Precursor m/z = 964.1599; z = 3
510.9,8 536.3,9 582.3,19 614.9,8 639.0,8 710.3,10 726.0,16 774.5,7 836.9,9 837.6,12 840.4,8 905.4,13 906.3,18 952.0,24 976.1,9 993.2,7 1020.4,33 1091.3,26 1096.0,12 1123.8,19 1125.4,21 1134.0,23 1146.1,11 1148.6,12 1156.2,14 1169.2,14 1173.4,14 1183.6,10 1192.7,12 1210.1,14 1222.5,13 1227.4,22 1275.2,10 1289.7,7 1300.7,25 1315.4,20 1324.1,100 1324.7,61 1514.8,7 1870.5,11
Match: GDAPAAAAPALQLASAS[Phospho]VDLPAAAQPQLPK
Confidence: 0.65
Alternatives: GDAPAAAAPALQLAS[Phospho]ASVDLPAAAQPQLPK, 0.25
Too few site-determining ions to place the modification firmly.
Marked peaks (first sequence): 582.3: y5+, 710.3: y6+, 1020.4: y10+, 510.9: y10++, 1514.8: y14+, 836.9: y16++, 993.2: y19++, 1134.0: y22++, 1169.2: y23++, 906.3: b11+, 1091.3: b24++, 905.4: y9-H2O+, 536.3: b7-H2O+, 1146.1: b25-H2O++, 1275.2: b28-H3PO4++ or y27-H3PO4++, 1324.1: y27++ or b28++

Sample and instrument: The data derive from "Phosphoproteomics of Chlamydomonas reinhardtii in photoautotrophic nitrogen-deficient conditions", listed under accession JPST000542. The study asks which phosphorylation events depend on the kinase TAR1 in Chlamydomonas reinhardtii under photoautotrophic nitrogen-deficient conditions with air containing 5% CO2. Wild type, the tar1-1 mutant and a third line (C1, probably a complemented line) were sampled at 0, 0.5 and 6 h, with four replicates each, for phosphoproteomics. Recorded for this sample: organism: Chlamydomonas reinhardtii; material: cells; genotype: tar1-1 mutant; medium: photoautotrophic, nitrogen-deficient, air with 5% CO2. Proteolytic enzyme: trypsin. Acquired on LTQ Orbitrap. Fragment m/z values are accurate only to about 0.5.